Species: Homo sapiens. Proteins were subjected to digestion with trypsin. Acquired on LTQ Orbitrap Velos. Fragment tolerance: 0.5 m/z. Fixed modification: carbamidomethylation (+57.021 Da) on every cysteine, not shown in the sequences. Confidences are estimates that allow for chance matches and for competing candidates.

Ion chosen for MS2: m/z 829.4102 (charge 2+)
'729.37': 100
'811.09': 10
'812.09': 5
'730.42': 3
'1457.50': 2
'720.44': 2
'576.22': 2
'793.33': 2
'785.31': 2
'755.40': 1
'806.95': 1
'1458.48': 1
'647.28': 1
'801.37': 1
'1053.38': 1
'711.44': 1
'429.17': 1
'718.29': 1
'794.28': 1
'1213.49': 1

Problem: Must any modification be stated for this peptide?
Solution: Yes, the peptide carries a heavy SILAC label on R14.

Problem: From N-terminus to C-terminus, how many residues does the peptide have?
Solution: Length: 14 residues.

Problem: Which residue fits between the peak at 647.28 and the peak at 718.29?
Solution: The residue matching the gap of 71.01 is alanine (A), residue mass 71.04.

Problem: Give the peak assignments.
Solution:
* 729.37 = y12^2
* 1457.50 = y12
* 720.44 = y12-H2O^2
* 576.22 = y4
* 793.33 = b7
* 1458.48 = y12 iso1
* 647.28 = y5
* 429.17 = y3
* 718.29 = y6

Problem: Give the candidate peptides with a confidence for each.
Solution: TVPFCSTFAAFFTR(+6.02)
Assignment confidence: 0.99